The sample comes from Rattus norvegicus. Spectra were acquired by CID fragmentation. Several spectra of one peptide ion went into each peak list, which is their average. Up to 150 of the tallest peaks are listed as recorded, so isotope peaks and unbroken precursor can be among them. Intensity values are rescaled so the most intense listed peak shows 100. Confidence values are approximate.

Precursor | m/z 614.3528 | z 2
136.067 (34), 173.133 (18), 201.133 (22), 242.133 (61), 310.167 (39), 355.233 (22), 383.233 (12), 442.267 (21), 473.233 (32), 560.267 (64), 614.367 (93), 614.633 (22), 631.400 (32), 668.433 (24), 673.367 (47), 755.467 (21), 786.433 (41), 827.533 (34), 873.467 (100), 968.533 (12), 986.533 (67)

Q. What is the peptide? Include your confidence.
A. GAILSLLSYYK
Estimated probability: 99%

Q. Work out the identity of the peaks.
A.
y2: 310.167
b4: 355.233
b5: 442.267
y3: 473.233
y4: 560.267
b7: 668.433
y5: 673.367
b8: 755.467
y6: 786.433
y7: 873.467
y8-H2O: 968.533
y8: 986.533

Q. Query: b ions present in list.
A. b4, b5, b7 and b8.